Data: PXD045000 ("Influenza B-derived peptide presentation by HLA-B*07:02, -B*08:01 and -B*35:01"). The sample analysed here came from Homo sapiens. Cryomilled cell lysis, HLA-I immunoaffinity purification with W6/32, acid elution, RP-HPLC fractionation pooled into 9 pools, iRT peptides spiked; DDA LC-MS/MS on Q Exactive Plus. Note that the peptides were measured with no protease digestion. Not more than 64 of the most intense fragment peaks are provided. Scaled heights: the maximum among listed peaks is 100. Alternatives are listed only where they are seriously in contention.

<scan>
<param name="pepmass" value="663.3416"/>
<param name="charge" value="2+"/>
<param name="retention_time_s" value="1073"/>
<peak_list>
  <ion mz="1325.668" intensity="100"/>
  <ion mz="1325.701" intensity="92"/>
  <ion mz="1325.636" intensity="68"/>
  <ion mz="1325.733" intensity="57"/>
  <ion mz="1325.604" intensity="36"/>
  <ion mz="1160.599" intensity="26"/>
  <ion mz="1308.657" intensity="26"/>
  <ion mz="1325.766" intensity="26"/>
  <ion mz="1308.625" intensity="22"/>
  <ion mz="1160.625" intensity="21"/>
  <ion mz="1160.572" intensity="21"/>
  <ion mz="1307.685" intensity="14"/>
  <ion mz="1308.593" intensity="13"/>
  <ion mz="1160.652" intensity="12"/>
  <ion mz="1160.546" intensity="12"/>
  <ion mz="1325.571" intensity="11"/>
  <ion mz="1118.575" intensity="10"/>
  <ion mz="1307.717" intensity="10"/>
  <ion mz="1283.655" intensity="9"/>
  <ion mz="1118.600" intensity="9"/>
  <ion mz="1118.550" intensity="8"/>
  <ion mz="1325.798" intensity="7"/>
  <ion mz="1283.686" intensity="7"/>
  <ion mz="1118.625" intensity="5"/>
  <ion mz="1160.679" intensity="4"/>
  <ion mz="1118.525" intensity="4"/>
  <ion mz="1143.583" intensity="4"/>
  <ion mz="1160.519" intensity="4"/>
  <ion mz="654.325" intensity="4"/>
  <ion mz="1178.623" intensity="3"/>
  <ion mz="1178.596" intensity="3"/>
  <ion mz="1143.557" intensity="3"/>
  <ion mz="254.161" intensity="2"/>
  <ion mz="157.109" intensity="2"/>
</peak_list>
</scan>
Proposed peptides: {"RPHEERQARF": "weak"}
Observed mass: 1324.669 Da
Peak annotations: 254.161 (b2), 1143.583 (b9-NH3), 1160.599 (b9)